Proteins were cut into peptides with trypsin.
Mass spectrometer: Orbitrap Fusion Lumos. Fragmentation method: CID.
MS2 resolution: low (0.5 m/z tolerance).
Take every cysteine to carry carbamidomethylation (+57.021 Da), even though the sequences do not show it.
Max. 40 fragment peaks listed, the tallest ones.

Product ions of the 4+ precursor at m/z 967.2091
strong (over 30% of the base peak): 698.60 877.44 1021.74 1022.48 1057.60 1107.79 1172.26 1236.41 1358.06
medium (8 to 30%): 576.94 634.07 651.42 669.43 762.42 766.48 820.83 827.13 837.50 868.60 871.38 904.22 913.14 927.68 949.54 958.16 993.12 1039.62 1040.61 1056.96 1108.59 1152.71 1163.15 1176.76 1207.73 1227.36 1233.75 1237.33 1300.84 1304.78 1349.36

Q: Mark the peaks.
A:
y_5	669.43
y_7 +SD	871.38
y_16++	927.68
y_17++ +M	993.12
y_18++ +G	1021.74
y_19++ +A	1056.96
y_20++ +T	1107.79
y_21++ +E	1172.26
y_22++ +A	1207.73
y_23++ +G	1236.41
y_24++ +E	1300.84
y_25++ +N	1358.06
b_8	766.48
b_9 +A	837.50
b_11 +SD	1039.62
b_12 +L	1152.71
b_12++	576.94
b_13++ +N	634.07
b_14++ +E	698.60
b_16++ +GA	762.42
b_17++ +E	827.13
b_18++ +T	877.44
b_19++ +A	913.14
y_23-H2O++	1227.36
b_18-H2O++	868.60
b_19-H2O++	904.22
b_7 or y_5-H2O	651.42
b_11-NH3 or b_31-H2O+++	1022.48
b_11 isotope	1040.61

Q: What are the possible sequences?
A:
1. VGRPGAIDASDLNEGAETAGMTLTSTHNLDSDWQAHK, 0.99

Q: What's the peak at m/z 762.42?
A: The peak at m/z 762.42 comes from b_16++, that is, the first 16 residues (VGRPGAIDASDLNEGA), charge 2+.